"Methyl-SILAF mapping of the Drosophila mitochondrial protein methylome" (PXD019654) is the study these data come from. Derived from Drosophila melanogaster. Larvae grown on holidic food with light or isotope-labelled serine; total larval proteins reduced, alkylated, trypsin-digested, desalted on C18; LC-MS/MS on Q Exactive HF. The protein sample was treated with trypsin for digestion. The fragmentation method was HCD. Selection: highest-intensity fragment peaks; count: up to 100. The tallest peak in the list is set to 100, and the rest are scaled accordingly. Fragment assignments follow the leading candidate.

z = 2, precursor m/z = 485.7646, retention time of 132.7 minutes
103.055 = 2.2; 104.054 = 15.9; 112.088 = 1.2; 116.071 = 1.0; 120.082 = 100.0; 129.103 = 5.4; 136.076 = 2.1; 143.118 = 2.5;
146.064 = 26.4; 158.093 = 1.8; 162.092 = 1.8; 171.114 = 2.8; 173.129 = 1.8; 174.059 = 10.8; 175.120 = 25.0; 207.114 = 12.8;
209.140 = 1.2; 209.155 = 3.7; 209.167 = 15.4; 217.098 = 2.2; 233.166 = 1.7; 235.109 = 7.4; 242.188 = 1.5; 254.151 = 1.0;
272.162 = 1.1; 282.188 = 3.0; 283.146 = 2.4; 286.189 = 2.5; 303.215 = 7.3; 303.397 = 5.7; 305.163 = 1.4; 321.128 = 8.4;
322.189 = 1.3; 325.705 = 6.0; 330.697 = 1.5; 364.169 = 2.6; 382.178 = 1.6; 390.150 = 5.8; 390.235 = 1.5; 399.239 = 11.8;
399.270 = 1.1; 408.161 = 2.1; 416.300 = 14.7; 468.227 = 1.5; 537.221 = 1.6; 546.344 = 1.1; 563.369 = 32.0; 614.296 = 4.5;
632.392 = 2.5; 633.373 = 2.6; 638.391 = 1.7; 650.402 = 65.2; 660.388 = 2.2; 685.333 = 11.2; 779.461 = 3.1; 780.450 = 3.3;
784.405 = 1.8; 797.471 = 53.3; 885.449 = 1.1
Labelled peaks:
y1: 175.120
y2: 303.215
y3: 416.300
y4: 563.369
y4++: 282.188
y5: 650.402
y5++: 325.705
y6: 797.471
y6++: 399.239
b1: 174.059
b2: 321.128
b3: 408.161
y1-NH3: 158.093
y2-NH3: 286.189
y3-NH3: 399.270
y4-NH3: 546.344
y5-H2O: 632.392
y5-NH3: 633.373
y6-H2O: 779.461
y6-NH3: 780.450
y6-H2O++: 390.235
b3-H2O: 390.150
b4-H2O: 537.221
a1: 146.064
int FS-CO: 207.114
int FS-H2O: 217.098
int FS: 235.109
int LK: 242.188
int FSF-H2O: 364.169
int FSF: 382.178
M immonium: 104.054
R-NH3 immonium: 112.088
F immonium: 120.082
Putative peptide: (ac)-MFSFLKR 99%
Modified residues: acetylation on the N-terminus
Elemental formula: C46H71N11O10S
Bond coverage: 6 of 6
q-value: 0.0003
Protein match: RE59368p (Past1, Q8IGN0)
Organism: Drosophila melanogaster
Neutral mass: 969.515 Da